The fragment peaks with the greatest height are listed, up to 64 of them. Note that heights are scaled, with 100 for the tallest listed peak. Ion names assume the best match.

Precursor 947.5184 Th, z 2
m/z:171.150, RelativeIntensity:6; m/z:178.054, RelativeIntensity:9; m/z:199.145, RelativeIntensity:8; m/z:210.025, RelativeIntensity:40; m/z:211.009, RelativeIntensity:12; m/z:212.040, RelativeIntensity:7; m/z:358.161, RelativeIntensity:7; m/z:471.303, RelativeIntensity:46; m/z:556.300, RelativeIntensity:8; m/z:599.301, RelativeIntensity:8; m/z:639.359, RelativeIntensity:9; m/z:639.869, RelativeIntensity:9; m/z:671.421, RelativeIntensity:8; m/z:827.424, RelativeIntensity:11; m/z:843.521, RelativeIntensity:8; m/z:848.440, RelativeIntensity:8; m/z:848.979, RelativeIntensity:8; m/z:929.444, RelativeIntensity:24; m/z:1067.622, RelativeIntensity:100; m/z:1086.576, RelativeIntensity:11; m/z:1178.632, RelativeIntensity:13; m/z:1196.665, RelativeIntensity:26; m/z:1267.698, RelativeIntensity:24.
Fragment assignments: y4 at 471.303 | y6 +TV at 671.421 | y10 at 1067.622 | y11 +E at 1196.665 | y12 +A at 1267.698 | y16++ at 848.440 | b2 +VV at 199.145 | b5 +LED at 556.300 | b8 +AAE at 827.424 | a2 at 171.150 | LED internal at 358.161
Leading candidate: VVLEDAAEPGEITVPARK - 0.90
Modifications: none
Molecular formula: C83H140N22O28
Calculated mass: 1893.0207 Da
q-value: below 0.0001
Protein match: Beta sliding clamp (dnaN, Q9I7C4)
Protein positions: 57-74
Protein's organism: Pseudomonas aeruginosa
Observed mass: 1893.022 Da

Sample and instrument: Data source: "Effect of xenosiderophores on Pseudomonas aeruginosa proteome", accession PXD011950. Source species: Pseudomonas aeruginosa PAO1. Recorded for this sample: strain: PAO1; material: cell lysate; medium: iron-starvation medium. Enzyme: trypsin. The data come from Q Exactive.